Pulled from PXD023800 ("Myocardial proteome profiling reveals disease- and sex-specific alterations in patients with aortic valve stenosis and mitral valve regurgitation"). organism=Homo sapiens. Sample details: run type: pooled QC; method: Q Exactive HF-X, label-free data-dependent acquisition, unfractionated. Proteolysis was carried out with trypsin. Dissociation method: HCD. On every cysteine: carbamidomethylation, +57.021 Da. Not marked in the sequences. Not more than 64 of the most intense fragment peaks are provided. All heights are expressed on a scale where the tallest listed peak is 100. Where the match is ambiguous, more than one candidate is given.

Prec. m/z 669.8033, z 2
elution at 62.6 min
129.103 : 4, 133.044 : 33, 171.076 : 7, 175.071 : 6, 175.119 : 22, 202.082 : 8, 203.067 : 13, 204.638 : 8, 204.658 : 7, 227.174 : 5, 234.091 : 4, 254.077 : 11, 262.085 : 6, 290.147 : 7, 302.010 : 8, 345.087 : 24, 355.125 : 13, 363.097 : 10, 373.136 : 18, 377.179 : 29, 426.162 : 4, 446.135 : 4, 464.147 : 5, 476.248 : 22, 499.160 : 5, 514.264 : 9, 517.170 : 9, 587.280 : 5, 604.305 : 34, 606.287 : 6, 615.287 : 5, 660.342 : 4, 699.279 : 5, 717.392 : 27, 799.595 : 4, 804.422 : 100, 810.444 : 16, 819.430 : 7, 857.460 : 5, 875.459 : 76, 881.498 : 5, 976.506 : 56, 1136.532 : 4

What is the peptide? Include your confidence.
DSCTASLQVSDR
Estimated confidence: 99%

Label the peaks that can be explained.
175.12 y1 | 290.15 y2 | 377.18 y3 | 476.25 y4 | 604.31 y5 | 717.39 y6 | 804.42 y7 | 875.46 y8 | 976.51 y9 | 1136.53 y10 | 203.07 b2 | 363.10 b3 | 464.15 b4 | 587.28 y5-NH3 | 345.09 b3-H2O | 446.14 b4-H2O | 517.17 b5-H2O | 175.07 a2 | 234.09 int. CT-CO | 262.09 int. CT | 133.04 imm(C(cam))

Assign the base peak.
You are looking at y7 at m/z 804.422, which corresponds to the last 7 residues (SLQVSDR), charge 1+.

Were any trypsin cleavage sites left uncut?
It has none.